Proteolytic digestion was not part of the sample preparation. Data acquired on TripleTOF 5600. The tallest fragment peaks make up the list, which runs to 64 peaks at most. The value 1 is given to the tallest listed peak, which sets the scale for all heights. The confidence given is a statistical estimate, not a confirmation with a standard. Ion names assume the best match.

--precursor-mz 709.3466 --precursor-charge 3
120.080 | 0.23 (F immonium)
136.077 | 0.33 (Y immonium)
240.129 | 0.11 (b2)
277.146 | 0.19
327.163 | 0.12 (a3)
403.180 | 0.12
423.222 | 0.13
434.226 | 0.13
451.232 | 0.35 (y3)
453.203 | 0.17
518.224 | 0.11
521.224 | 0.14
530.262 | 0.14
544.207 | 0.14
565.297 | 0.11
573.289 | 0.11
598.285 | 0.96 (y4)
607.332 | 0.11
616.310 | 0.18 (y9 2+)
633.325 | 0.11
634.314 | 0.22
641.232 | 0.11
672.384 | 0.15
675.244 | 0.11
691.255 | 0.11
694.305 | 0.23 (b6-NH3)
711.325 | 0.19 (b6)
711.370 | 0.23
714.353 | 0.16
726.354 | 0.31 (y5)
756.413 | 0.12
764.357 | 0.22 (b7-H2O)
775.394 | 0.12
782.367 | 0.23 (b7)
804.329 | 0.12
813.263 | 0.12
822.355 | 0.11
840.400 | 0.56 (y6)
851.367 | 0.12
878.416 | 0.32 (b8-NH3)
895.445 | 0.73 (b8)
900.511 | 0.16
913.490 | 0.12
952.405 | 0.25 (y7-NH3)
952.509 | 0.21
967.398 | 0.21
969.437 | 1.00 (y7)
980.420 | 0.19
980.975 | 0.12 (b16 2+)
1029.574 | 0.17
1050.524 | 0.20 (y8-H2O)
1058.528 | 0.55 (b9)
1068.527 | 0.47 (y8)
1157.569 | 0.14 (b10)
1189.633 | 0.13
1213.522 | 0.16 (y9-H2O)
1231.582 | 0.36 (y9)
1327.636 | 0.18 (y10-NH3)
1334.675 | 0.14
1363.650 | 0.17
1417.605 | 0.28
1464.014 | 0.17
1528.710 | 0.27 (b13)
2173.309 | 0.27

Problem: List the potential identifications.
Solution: (pyro)-QKDENLALYVENQFREF - 0.99

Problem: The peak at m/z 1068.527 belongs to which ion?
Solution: The identity of the m/z 1068.527 peak is y8: the last 8 residues (VENQFREF), charge 1+.

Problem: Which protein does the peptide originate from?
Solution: Transferrin receptor protein 1 (TFRC, P02786), residues 160 to 176.

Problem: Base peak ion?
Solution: The signal at m/z 969.437 corresponds to y7, namely the last 7 residues (ENQFREF), charge 1+.

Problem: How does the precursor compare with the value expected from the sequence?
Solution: Calculated m/z 709.3445 implies an error of +3.0 ppm.